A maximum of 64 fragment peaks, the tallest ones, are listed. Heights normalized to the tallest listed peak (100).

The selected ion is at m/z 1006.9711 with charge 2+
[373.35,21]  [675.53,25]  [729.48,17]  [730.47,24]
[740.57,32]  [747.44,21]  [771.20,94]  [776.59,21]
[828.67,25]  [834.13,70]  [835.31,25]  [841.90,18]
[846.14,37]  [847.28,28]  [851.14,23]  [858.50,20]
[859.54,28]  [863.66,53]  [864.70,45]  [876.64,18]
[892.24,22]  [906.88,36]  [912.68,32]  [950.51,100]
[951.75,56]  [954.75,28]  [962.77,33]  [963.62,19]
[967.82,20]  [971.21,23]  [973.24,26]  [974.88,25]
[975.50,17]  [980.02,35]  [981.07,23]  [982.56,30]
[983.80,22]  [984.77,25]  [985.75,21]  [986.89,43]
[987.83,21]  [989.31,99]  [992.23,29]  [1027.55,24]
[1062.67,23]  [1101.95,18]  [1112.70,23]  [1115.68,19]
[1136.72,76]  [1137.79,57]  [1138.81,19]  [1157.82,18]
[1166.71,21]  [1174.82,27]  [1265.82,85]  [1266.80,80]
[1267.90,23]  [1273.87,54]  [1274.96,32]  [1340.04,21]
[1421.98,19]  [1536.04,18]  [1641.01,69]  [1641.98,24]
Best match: ISFENGVEWSSTGGEASVR with an M+1 precursor
Confidence: 90%
Other candidates: none close
Elemental formula: C86H130N24O32
Monoisotopic mass: 2010.9283 Da
Neutral mass: 2011.928 Da (M+1 peak)
Order not shown by the fragments: I1-S2, F3-E4, G6-V7, G13-R19
Labelled peaks:
[373.35,21](unassigned)  [675.53,25](y7)  [729.48,17](b7-H2O)  [730.47,24](b7-NH3)
[740.57,32](unassigned)  [747.44,21](b7)  [771.20,94](unassigned)  [776.59,21](y8)
[828.67,25](unassigned)  [834.13,70](unassigned)  [835.31,25](unassigned)  [841.90,18](unassigned)
[846.14,37](unassigned)  [847.28,28](unassigned)  [851.14,23](unassigned)  [858.50,20](b8-H2O)
[859.54,28](b8-NH3)  [863.66,53](y9)  [864.70,45](unassigned)  [876.64,18](b8)
[892.24,22](unassigned)  [906.88,36](y17^2)  [912.68,32](unassigned)  [950.51,100](y10)
[951.75,56](unassigned)  [954.75,28](unassigned)  [962.77,33](unassigned)  [963.62,19](unassigned)
[967.82,20](unassigned)  [971.21,23](unassigned)  [973.24,26](unassigned)  [974.88,25](unassigned)
[975.50,17](unassigned)  [980.02,35](unassigned)  [981.07,23](unassigned)  [982.56,30](unassigned)
[983.80,22](unassigned)  [984.77,25](unassigned)  [985.75,21](unassigned)  [986.89,43](unassigned)
[987.83,21](unassigned)  [989.31,99](unassigned)  [992.23,29](unassigned)  [1027.55,24](unassigned)
[1062.67,23](b9)  [1101.95,18](unassigned)  [1112.70,23](unassigned)  [1115.68,19](unassigned)
[1136.72,76](y11)  [1137.79,57](y11+i)  [1138.81,19](unassigned)  [1157.82,18](unassigned)
[1166.71,21](unassigned)  [1174.82,27](unassigned)  [1265.82,85](y12)  [1266.80,80](y12+i)
[1267.90,23](unassigned)  [1273.87,54](unassigned)  [1274.96,32](unassigned)  [1340.04,21](unassigned)
[1421.98,19](y14)  [1536.04,18](y15)  [1641.01,69](unassigned)  [1641.98,24](unassigned)

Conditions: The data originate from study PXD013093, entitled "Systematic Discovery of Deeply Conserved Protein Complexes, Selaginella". The sample was taken from Selaginella moellendorffii. Native extract in Tris/NaCl/NP40 buffer; SEC or triple-column ion exchange (PolyWax, PolyWax, PolyCAT) HPLC fractionation; SP3 or ultrafiltration buffer exchange, reduction/alkylation, trypsin digest, C18 desalting; 75 min data-dependent LC-MS/MS on Orbitrap Fusion/Lumos. Sample conditions: run type: fraction series; material: green tissue; extract: native protein extract, size exclusion chromatography; fraction: SEC fraction 05. Protein digestion was performed with trypsin. Instrument for these spectra: Orbitrap Fusion Lumos. Fragment masses are of low resolution, good to about 0.5 m/z.